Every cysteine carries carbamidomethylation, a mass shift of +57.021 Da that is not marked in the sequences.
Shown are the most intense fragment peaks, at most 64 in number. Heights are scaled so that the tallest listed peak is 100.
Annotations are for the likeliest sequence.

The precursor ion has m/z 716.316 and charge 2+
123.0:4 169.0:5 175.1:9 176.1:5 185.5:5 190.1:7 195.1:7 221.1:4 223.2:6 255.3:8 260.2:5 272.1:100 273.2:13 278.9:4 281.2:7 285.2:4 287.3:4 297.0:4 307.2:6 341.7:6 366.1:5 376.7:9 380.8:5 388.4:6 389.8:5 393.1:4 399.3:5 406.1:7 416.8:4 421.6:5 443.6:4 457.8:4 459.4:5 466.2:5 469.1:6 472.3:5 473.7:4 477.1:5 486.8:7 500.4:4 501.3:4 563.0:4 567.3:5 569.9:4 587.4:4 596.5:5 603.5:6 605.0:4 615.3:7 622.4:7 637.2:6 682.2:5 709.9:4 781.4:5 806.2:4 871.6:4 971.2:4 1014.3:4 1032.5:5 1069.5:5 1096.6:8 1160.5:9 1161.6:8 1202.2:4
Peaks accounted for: 175.1 is y1, 190.1 is b1, 272.1 is y2, 466.2 is b3, 500.4 is y4, 567.3 is a4, 587.4 is y5, 1160.5 is b9, 1161.6 is b9 M+1
Hits:
1. (+42.01)-M(+15.99)M(+15.99)EELHSLDPR: 99%
Modified residues: acetylation on the N-terminus, oxidation on M1 and oxidation on M2 | Formula: C58H94N16O22S2 | Matched intensity: 34% | Bond coverage: 6 of 10 | Protein: Serine/threonine-protein kinase tousled-like 2 (TLK2, Q86UE8) | Protein positions: 1-11 | Organism: Homo sapiens

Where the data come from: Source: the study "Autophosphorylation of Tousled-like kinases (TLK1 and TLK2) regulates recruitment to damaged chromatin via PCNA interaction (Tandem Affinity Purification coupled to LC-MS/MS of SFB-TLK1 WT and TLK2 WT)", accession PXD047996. Sampled organism(s): Homo sapiens. Recorded for this sample: strain: HEK293T; material: cell lysate, soluble fraction; genotype: overexpression of SFB-tagged TLK1 wild type; treatment: bait SFB-TLK1; time: 24 hours after transfection; medium: DMEM with 10% fetal bovine serum; extract: tandem affinity purification (streptavidin, S-protein). The measurements were made on Orbitrap Fusion. MS2 resolution: low (0.5 m/z tolerance).